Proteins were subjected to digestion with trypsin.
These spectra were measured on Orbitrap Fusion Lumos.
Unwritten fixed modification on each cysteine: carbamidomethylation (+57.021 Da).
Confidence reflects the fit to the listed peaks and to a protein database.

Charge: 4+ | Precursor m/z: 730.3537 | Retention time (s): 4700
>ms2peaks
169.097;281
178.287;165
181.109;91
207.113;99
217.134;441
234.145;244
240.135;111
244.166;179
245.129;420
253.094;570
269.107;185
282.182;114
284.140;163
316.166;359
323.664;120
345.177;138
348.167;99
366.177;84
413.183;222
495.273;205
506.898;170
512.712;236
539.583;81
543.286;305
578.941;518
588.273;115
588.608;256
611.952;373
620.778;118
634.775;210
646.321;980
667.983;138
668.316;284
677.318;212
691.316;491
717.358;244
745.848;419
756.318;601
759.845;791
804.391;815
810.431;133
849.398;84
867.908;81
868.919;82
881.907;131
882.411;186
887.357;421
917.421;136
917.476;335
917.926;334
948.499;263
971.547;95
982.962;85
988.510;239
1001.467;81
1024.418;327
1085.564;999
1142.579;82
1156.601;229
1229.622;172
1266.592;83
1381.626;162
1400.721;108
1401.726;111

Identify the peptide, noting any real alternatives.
{"HDLSSTDMHPFIHPFAPAISAPWESK": "99%"}

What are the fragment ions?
{"y10": 1085.56, "y5": 646.32, "y7": 804.39, "b13²⁺": 759.85, "b7": 756.32, "b2": 253.09, "b12²⁺": 691.32, "int(PF-CO)": 217.13, "b8": 887.36, "int(PF)": 245.13, "b16³⁺": 611.95, "int(PFA)": 316.17, "y8": 917.48, "b9": 1024.42, "y10²⁺": 543.29, "b18³⁺ M+1": 668.32, "int(AP)": 169.10, "y2": 234.15, "y6": 717.36, "y9": 988.51, "b9²⁺": 512.71, "y11": 1156.60, "int(PWE)": 413.18, "b11²⁺": 634.78, "int(HPFI)": 495.27, "b15²⁺ M+1": 882.41, "int(MH)": 269.11, "b13³⁺": 506.90, "int(PW)": 284.14, "b12": 1381.63, "y3-H2O": 345.18, "b18³⁺": 667.98, "b16²⁺": 917.42, "b15²⁺": 881.91, "y5²⁺": 323.66, "b15³⁺": 588.27, "int(PAI)": 282.18, "y13 M+1": 1401.73, "int(APA)": 240.14, "y13": 1400.72, "b3-H2O": 348.17, "b3": 366.18, "b18²⁺": 1001.47}